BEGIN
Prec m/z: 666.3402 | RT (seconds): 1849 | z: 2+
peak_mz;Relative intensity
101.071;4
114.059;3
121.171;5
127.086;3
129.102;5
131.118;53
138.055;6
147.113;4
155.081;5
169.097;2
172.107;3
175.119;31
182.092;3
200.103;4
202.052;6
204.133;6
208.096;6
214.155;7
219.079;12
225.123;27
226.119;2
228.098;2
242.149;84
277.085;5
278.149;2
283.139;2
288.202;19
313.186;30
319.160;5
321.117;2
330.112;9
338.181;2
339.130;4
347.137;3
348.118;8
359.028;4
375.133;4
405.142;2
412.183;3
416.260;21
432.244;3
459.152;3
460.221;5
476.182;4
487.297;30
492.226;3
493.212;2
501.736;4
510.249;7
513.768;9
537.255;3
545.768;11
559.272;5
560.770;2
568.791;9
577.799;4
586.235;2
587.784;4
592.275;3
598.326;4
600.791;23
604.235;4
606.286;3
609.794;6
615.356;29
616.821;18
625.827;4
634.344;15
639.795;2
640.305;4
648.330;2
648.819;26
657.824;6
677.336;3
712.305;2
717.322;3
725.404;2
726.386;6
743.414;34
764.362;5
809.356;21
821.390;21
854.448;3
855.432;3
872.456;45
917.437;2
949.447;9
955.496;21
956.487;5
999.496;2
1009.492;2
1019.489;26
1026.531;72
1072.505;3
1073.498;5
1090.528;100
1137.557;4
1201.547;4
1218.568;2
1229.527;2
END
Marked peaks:
101.071 imm Q
172.107 QA-CO internal
175.119 y1
200.103 QA internal
214.155 a2
219.079 AM(+15.99) internal
225.123 b2-NH3
242.149 b2
277.085 M(+15.99)E internal
288.202 y2
313.186 b3
347.137 QAM(+15.99) internal
405.142 M(+15.99)EQ internal
416.260 y3
460.221 b4
476.182 QAM(+15.99)E internal
487.297 y4
501.736 y8-NH3(2+)
510.249 y8(2+)
513.768 y9-CH4SO(2+)
537.255 y9-NH3(2+)
545.768 y9(2+)
577.799 y10-CH4SO(2+)
598.326 y5-NH3
600.791 y10-H2O(2+)
609.794 y10(2+)
615.356 y5
634.344 p-CH4SO(2+)
657.824 p-NH3(2+)
717.322 b6
726.386 y6-NH3
743.414 y6
854.448 y7-H2O
855.432 y7-NH3
872.456 y7
955.496 y8-CH4SO
1019.489 y8
1026.531 y9-CH4SO
1073.498 y9-NH3
1090.528 y9
Peptide: LQAM(+15.99)EQQAQLR [confident, 99%]
Modified residues: oxidation on M4 | Calculated mass: 1330.6663 Da | Mass error: -0.4 ppm | Share of listed intensity explained: 68% | Backbone bonds with an ion: 10 of 10 | Observed mass: 1330.666 Da | Order taken from the database: none

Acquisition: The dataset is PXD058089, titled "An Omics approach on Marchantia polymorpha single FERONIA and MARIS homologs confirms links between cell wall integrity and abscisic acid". Material from Marchantia polymorpha was analysed. Experimental condition: run type: fraction series; material: thallus with rhizoids; pooled conditions: Tak-1, Tak-2, Mpfer-1, Mpmri-1; extract: strong cation exchange fractionation; fraction: SCX fraction 5. The proteins underwent trypsin digestion. Instrument = Q Exactive Plus; fragmentation = HCD.